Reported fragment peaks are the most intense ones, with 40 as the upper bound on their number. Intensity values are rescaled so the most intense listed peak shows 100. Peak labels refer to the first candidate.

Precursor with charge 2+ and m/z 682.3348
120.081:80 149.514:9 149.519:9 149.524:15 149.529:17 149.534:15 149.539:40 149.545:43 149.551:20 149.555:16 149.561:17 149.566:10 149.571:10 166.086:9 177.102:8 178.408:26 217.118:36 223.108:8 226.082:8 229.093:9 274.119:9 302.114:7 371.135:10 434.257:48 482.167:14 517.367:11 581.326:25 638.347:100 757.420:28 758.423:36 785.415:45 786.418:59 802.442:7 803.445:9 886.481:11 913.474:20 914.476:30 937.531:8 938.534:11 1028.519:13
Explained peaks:
638.347: b3
120.081: imm F
434.257: b1
785.415: b4
757.420: a4
581.326: b2
913.474: b5
166.086: y1
223.108: y2
Possible peptides:
- [+304.2071]-EFGFQNNGF (99%)
Formula: C57[13C]7H87N13[15N]2O18; Calculated monoisotopic mass: 1362.6529 Da; Error: +1.6 ppm; Share of listed intensity explained: 40%; Bonds covered: 7 of 8; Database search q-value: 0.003; Protein's organism: Homo sapiens; Neutral mass: 1362.655 Da; Peptide ends: one end was not made by the enzyme; Order not fixed by the main ion series: none

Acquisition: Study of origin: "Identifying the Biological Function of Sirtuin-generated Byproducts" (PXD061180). The sample derives from Homo sapiens. The study asks whether O-acetyl-ADP-ribose, a byproduct of sirtuin deacetylation, and related metabolites bind proteins. HCT116 cell lysates were treated with water or each metabolite, heated over a temperature gradient, and the soluble proteome was quantified in one TMTpro multiplex using a proteome integral solubility (PISA) assay. The runs are basic reversed-phase fractions of that single multiplex. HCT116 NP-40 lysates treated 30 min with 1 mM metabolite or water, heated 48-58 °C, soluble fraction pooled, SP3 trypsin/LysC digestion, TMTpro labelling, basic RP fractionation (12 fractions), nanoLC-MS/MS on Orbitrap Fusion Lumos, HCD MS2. Digested with trypsin. Spectra from Orbitrap Fusion Lumos, fragmentation method HCD.